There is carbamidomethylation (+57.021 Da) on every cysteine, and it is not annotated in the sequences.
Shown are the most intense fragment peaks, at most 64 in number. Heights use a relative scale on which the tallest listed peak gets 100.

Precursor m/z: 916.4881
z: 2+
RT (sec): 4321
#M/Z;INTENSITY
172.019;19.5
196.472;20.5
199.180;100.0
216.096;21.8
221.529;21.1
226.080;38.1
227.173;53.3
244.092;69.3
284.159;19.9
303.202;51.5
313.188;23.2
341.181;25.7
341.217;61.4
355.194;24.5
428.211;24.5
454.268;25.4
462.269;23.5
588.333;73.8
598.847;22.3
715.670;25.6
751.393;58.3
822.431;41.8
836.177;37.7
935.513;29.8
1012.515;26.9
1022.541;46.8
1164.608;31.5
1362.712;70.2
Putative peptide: IINEPTAASLAYGLDK[+27.9949]K (leaning); else IINEPTAASLAYGLDKK[+27.9949] (doubtful)
Source protein: Chaperone protein DnaK (dnaK, A0A0K2GDF1)
Species: Nitrospira moscoviensis
Neutral mass: 1830.962 Da
Matched peaks, assuming the first: 303.20 y2 | 588.33 y5 | 751.39 y6 | 822.43 y7 | 935.51 y8 | 1022.54 y9 | 1164.61 y11 | 1362.71 y13 | 227.17 b2 | 341.22 b3 | 199.18 a2 | 216.10 NE-CO internal | 226.08 NE-H2O internal | 244.09 NE internal | 341.18 PTAA internal | 428.21 PTAAS internal

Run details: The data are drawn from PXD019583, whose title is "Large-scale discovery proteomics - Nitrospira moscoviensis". Sample origin: Nitrospira moscoviensis. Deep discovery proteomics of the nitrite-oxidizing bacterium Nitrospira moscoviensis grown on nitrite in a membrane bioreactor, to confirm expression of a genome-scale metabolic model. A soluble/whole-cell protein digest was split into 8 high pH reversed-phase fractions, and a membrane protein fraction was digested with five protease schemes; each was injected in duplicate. Enzyme used for proteolysis: trypsin. The instrument was Q Exactive.